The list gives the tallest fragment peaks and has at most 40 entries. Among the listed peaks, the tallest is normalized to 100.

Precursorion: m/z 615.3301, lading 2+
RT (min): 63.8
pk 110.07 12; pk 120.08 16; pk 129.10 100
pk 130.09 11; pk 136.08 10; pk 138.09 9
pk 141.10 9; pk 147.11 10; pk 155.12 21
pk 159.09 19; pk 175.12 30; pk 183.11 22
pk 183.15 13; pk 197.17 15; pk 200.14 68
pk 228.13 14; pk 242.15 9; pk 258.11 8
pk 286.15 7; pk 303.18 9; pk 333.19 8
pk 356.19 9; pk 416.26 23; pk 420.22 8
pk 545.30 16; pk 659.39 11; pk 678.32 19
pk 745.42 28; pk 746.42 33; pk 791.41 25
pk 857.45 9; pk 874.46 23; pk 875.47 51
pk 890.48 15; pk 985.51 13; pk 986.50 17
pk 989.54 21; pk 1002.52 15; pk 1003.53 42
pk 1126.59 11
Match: NLQESLELQR (very strong, 99%)
PTMs: none | Theoretical neutral mass: 1228.6412 Da | Precursor error: +3.6 ppm | Explained intensity: 30% | Bond coverage: 7 of 9 | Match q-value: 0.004 | Species: Mus musculus | Neutral mass: 1228.646 Da
What each peak is:
175.12 → y1
200.14 → a2
228.13 → b2
286.15 → y2-NH3
303.18 → y2
356.19 → b3
416.26 → y3
545.30 → y4
745.42 → y6
874.46 → y7
1002.52 → y8

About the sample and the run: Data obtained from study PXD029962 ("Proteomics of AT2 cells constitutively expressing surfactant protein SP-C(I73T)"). The sample comes from Mus musculus. The sample: strain: C57BL/6J; material: isolated lung alveolar type 2 cells; genotype: wild type (WT/CreERT). The peptides come from proteins digested with trypsin. These are HCD spectra acquired on Q Exactive HF.